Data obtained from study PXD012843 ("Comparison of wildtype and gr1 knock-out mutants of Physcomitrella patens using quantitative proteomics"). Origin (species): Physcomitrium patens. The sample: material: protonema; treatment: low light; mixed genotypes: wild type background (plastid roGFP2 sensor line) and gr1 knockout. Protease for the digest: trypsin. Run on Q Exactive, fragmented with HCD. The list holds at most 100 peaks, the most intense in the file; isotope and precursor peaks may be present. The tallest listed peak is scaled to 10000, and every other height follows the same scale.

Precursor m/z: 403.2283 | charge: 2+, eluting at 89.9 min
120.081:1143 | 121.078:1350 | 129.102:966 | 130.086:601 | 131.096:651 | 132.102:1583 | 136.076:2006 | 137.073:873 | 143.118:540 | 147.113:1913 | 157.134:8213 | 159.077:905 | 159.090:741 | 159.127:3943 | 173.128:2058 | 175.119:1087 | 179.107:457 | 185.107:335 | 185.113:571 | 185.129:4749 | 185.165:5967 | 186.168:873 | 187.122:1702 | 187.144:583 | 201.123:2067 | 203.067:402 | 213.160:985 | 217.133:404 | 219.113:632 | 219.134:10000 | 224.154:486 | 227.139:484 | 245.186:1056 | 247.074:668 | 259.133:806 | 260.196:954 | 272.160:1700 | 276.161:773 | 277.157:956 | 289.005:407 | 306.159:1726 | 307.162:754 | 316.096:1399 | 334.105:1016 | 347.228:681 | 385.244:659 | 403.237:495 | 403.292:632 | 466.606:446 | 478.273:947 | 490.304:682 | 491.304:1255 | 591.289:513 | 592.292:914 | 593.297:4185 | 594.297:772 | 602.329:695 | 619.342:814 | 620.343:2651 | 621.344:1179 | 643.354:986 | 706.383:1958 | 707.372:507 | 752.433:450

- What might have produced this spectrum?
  {"VIDMSLK": "99%"}

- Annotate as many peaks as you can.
  129.102 y1-18
130.086 y1-17
147.113 y1
185.165 a2
186.168 a2 13C
213.160 b2
260.196 y2
316.096 internal DMS-18
334.105 internal DMS
347.228 y3
478.273 y4
593.297 y5
594.297 y5 13C
706.383 y6

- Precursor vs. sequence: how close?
  We calculate m/z 403.2280, so the error is +0.6 ppm.